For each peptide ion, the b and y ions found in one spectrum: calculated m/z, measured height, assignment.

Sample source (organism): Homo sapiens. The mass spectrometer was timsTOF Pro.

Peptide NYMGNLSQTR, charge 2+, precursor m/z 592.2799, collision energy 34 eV
{"mz": 276.167, "int": 582} y2,
{"mz": 278.114, "int": 733} b2,
{"mz": 409.154, "int": 338} b3,
{"mz": 491.257, "int": 999} y4,
{"mz": 604.341, "int": 410} y5,
{"mz": 718.384, "int": 467} y6,
{"mz": 775.406, "int": 439} y7,
{"mz": 906.446, "int": 690} y8

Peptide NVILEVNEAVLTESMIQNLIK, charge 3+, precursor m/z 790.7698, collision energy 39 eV
{"mz": 260.197, "int": 45} y2,
{"mz": 327.203, "int": 436} b3,
{"mz": 373.281, "int": 191} y3,
{"mz": 440.287, "int": 318} b4,
{"mz": 487.324, "int": 390} y4,
{"mz": 569.329, "int": 331} b5,
{"mz": 588.818, "int": 463} y10^2,
{"mz": 615.382, "int": 872} y5,
{"mz": 645.360, "int": 595} y11^2,
{"mz": 668.398, "int": 440} b6,
{"mz": 728.466, "int": 999} y6,
{"mz": 782.441, "int": 372} b7,
{"mz": 859.507, "int": 254} y7,
{"mz": 901.490, "int": 227} y16^2,
{"mz": 911.483, "int": 254} b8,
{"mz": 946.539, "int": 572} y8,
{"mz": 982.520, "int": 295} b9,
{"mz": 1075.582, "int": 104} y9,
{"mz": 1081.589, "int": 313} b10,
{"mz": 1176.629, "int": 177} y10,
{"mz": 1194.673, "int": 154} b11,
{"mz": 1289.713, "int": 236} y11,
{"mz": 1295.721, "int": 195} b12,
{"mz": 1388.782, "int": 64} y12,
{"mz": 1459.819, "int": 250} y13

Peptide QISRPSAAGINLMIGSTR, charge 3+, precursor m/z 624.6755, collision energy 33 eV
{"mz": 332.676, "int": 355} y6^2,
{"mz": 335.188, "int": 686} b6^2,
{"mz": 420.220, "int": 956} y4,
{"mz": 434.735, "int": 754} b9^2,
{"mz": 485.283, "int": 239} b4,
{"mz": 491.277, "int": 711} b10^2,
{"mz": 533.304, "int": 980} y5,
{"mz": 548.299, "int": 913} b11^2,
{"mz": 604.841, "int": 527} b12^2,
{"mz": 664.345, "int": 999} y6,
{"mz": 740.405, "int": 184} b7,
{"mz": 777.429, "int": 392} y7,
{"mz": 811.442, "int": 386} b8,
{"mz": 868.464, "int": 484} b9,
{"mz": 872.480, "int": 319} y17^2,
{"mz": 891.472, "int": 705} y8,
{"mz": 981.548, "int": 239} b10,
{"mz": 1095.591, "int": 325} b11

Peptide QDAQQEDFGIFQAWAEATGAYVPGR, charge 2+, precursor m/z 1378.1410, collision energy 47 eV
{"mz": 329.193, "int": 999} y3,
{"mz": 571.247, "int": 357} b5,
{"mz": 591.325, "int": 95} y5,
{"mz": 891.468, "int": 230} y9,
{"mz": 1020.511, "int": 619} y10,
{"mz": 1277.627, "int": 587} y12,
{"mz": 1478.655, "int": 412} b13

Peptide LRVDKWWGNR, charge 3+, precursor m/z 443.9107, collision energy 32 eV
{"mz": 270.192, "int": 470} b2,
{"mz": 346.183, "int": 448} y3,
{"mz": 484.288, "int": 492} b4,
{"mz": 532.263, "int": 999} y4,
{"mz": 612.383, "int": 903} b5,
{"mz": 718.342, "int": 316} y5,
{"mz": 798.462, "int": 536} b6

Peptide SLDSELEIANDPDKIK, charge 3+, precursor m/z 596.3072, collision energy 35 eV
{"mz": 571.806, "int": 664} y10^2,
{"mz": 600.372, "int": 259} y5,
{"mz": 692.870, "int": 454} y12^2,
{"mz": 715.398, "int": 454} y6,
{"mz": 736.386, "int": 999} y13^2,
{"mz": 793.899, "int": 594} y14^2,
{"mz": 829.441, "int": 398} y7,
{"mz": 900.479, "int": 552} y8,
{"mz": 1013.563, "int": 272} y9,
{"mz": 1255.689, "int": 63} y11

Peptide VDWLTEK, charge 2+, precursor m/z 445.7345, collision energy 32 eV
{"mz": 276.155, "int": 999} y2,
{"mz": 377.203, "int": 463} y3,
{"mz": 490.287, "int": 890} y4,
{"mz": 676.366, "int": 645} y5,
{"mz": 791.393, "int": 463} y6

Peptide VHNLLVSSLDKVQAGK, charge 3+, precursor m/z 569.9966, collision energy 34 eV
{"mz": 403.230, "int": 999} y4,
{"mz": 464.262, "int": 414} b4,
{"mz": 502.298, "int": 500} y5,
{"mz": 566.322, "int": 913} y11^2,
{"mz": 577.346, "int": 617} b5,
{"mz": 630.393, "int": 398} y6,
{"mz": 676.414, "int": 515} b6,
{"mz": 745.420, "int": 578} y7,
{"mz": 763.446, "int": 343} b7,
{"mz": 858.504, "int": 913} y8,
{"mz": 963.562, "int": 226} b9,
{"mz": 1032.568, "int": 648} y10

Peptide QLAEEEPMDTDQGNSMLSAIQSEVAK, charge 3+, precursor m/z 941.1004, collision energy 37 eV
{"mz": 218.150, "int": 441} y2,
{"mz": 317.218, "int": 558} y3,
{"mz": 442.230, "int": 529} b4,
{"mz": 446.261, "int": 235} y4,
{"mz": 523.298, "int": 793} y10^2,
{"mz": 533.293, "int": 881} y5,
{"mz": 571.272, "int": 397} b5,
{"mz": 661.352, "int": 786} y6,
{"mz": 689.356, "int": 845} y13^2,
{"mz": 700.315, "int": 411} b6,
{"mz": 774.436, "int": 823} y7,
{"mz": 781.896, "int": 676} y15^2,
{"mz": 839.409, "int": 470} y16^2,
{"mz": 845.473, "int": 294} y8,
{"mz": 932.505, "int": 749} y9,
{"mz": 947.447, "int": 455} y18^2,
{"mz": 1012.967, "int": 676} y19^2,
{"mz": 1043.435, "int": 478} b9,
{"mz": 1045.589, "int": 543} y10,
{"mz": 1061.493, "int": 999} y20^2,
{"mz": 1126.015, "int": 793} y21^2,
{"mz": 1144.483, "int": 154} b10,
{"mz": 1259.510, "int": 323} b11,
{"mz": 1263.661, "int": 309} y12,
{"mz": 1347.118, "int": 66} y25^2,
{"mz": 1434.726, "int": 294} y14